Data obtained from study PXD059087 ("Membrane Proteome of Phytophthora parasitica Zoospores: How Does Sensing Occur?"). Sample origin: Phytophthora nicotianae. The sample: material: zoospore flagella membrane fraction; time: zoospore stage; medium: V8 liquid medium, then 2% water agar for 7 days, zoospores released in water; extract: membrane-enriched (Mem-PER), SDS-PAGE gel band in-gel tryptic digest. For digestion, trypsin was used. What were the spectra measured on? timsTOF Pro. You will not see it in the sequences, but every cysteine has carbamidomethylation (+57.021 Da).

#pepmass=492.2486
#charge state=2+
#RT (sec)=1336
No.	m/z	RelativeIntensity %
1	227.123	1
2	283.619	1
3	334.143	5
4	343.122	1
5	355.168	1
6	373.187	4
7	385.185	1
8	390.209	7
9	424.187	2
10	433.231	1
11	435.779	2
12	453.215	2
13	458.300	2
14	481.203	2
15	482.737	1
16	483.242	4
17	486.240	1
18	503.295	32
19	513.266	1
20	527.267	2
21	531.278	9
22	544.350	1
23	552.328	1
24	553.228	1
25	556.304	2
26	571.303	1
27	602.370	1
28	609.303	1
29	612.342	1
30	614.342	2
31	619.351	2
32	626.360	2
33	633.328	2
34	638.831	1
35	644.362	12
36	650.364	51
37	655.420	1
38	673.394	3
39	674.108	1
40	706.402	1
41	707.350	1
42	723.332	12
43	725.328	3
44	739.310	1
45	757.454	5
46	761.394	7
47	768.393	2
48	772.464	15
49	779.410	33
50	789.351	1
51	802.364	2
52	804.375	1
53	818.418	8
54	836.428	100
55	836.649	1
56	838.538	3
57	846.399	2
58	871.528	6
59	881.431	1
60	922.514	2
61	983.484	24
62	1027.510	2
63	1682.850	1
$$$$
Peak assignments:
334.143: b3
373.187: y3-NH3
390.209: y3
453.215: a4
481.203: b4
483.242: parent-H2O^2
503.295: y4
633.328: y5-NH3
650.364: y5
761.394: y6-H2O
779.410: y6
818.418: y7-H2O
836.428: y7
Possible peptides:
1. FGEFINTR | 99%
Formula: C45H66N12O13
Calculated monoisotopic mass: 982.4872 Da
Mass error: -4.7 ppm
Matched intensity: 63%
Bond coverage: 5 of 7
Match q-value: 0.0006
Source protein: Ribosomal protein S19 (rps19, A0A222AK62)
Location: 62-69
Species: Phytophthora nicotianae
Precursor neutral mass: 982.483 Da
Order taken from the database: N6-R8